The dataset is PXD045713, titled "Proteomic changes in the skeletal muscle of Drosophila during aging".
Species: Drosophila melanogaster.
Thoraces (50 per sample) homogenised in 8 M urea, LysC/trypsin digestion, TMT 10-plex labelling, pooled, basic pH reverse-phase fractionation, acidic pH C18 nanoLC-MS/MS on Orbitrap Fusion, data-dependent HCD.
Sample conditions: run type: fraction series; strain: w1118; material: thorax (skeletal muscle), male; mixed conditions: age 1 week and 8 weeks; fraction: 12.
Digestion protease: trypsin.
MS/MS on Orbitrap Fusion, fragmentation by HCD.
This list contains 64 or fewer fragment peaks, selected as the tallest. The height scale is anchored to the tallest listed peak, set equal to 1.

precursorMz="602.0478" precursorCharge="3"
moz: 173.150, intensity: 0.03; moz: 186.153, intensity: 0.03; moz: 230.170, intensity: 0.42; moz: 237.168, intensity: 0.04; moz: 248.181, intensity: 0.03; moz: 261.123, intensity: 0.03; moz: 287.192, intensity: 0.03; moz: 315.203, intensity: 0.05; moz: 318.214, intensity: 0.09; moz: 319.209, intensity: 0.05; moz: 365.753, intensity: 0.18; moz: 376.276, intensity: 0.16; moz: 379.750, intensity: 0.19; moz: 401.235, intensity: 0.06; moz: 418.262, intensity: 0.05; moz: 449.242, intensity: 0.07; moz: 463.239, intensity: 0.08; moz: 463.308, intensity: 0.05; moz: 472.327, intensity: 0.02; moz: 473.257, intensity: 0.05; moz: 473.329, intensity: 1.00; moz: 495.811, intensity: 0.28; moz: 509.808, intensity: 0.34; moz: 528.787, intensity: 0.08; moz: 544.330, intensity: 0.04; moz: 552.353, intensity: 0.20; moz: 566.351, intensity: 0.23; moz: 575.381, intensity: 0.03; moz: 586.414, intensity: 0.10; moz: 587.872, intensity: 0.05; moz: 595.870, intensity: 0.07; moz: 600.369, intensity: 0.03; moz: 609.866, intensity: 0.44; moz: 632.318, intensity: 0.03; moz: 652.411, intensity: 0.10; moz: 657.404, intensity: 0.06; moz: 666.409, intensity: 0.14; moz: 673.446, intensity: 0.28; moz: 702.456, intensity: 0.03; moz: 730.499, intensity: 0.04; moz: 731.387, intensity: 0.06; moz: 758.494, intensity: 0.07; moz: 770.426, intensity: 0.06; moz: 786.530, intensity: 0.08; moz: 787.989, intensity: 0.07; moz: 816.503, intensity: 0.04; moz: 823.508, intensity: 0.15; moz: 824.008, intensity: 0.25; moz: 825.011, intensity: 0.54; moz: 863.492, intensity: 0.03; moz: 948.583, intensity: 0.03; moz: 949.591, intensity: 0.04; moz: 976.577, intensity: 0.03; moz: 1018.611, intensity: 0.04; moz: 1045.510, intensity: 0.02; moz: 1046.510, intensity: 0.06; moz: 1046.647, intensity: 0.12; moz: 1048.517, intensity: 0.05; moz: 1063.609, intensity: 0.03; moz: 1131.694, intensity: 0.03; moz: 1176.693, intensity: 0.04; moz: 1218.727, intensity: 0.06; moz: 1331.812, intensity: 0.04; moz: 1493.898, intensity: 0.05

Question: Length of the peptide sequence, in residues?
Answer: Its length is 10 residues.

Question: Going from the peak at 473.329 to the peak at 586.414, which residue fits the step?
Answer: It works out to 113.085, which fits leucine or isoleucine (L/I) (residue mass 113.084).

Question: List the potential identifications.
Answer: [+229.1629]-GNK[+229.1629]PYISLPK[+229.1629], 99%

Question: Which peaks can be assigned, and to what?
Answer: y1 376.276 | y2 473.329 | y2^2+ 237.168 | y3 586.414 | y4 673.446 | y5 786.530 | y6 949.591 | y7 1046.647 | y8^2+ 702.456 | b1 287.192 | b2 401.235 | b3 758.494 | b3^2+ 379.750 | b5 1018.611 | b5^2+ 509.808 | b6 1131.694 | b6^2+ 566.351 | b7 1218.727 | b7^2+ 609.866 | b8 1331.812 | b8^2+ 666.409 | b8-H2O^2+ 657.404 | a3 730.499 | int PY 261.123 | intact tag 230.170

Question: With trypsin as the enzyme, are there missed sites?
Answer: Zero.

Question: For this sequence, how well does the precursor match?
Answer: Against the calculated m/z of 602.0482, the error is -0.6 ppm.

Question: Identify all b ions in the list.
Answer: b1, b2, b3, b5, b6, b7 and b8.